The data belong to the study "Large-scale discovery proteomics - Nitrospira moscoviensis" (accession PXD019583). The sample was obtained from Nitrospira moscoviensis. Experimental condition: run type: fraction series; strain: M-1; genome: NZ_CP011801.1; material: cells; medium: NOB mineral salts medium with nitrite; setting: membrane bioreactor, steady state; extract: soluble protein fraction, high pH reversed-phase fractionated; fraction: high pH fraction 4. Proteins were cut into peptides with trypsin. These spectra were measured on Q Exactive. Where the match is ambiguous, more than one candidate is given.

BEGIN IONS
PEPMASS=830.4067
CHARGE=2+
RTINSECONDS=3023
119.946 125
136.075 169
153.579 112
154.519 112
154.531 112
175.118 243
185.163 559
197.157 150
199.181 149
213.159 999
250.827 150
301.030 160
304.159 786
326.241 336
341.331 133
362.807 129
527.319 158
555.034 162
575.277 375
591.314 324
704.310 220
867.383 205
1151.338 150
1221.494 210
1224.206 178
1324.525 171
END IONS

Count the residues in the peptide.
Residue count: 14.

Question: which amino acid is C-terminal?
The residue is arginine (R).

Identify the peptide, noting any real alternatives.
IVILC(cam)GHYEGVDER - almost certain, 99%

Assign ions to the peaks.
136.075 → imm Y
175.118 → y1+
185.163 → a2+
213.159 → b2+
304.159 → y2+
326.241 → b3+
575.277 → y5+
704.310 → y6+
867.383 → y7+
1221.494 → y10+

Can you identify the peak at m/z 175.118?
mz=175.118; ion=y1+; description=the last residue (R), charge 1+